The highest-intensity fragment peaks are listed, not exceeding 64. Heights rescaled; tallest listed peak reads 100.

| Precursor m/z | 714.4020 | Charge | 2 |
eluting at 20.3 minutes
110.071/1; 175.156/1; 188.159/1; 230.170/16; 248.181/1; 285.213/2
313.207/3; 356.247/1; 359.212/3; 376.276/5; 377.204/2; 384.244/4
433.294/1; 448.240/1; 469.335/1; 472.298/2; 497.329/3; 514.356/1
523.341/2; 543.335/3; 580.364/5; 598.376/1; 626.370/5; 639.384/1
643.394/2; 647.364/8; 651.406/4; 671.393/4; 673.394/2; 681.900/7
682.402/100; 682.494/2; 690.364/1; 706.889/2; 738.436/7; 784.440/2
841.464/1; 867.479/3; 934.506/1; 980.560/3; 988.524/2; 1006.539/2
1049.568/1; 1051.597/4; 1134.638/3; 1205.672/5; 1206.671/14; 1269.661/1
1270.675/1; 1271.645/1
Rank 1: [TMT6plex]-M[Oxidation]ALESAGFK[TMT6plex], very strong
Calculated mass: 1426.7896 Da
Intensity explained: 68%
Backbone bonds with an ion: 8 of 8
Order not fixed by the main ion series: none
Peak identities:
cleaved tag	230.170
y1	376.276
b1	377.204
b2-CH4SO	384.244
b2	448.240
b3-CH4SO	497.329
y2	523.341
y3	580.364
b4-CH4SO	626.370
y4	651.406
p-CH4SO++	682.402
b4	690.364
y5	738.436
b6-CH4SO	784.440
b7-CH4SO	841.464
y6	867.479
y7	980.560
b8-CH4SO	988.524
y8	1051.597

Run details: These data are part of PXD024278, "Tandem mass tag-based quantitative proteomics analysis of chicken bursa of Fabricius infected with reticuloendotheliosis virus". This sample is of Gallus gallus origin. Conditions of this sample: strain: specific-pathogen-free chicken; material: bursa of Fabricius; fraction: 8. Proteins were subjected to digestion with trypsin. Fragmentation was carried out by HCD, with Q Exactive Plus as the instrument.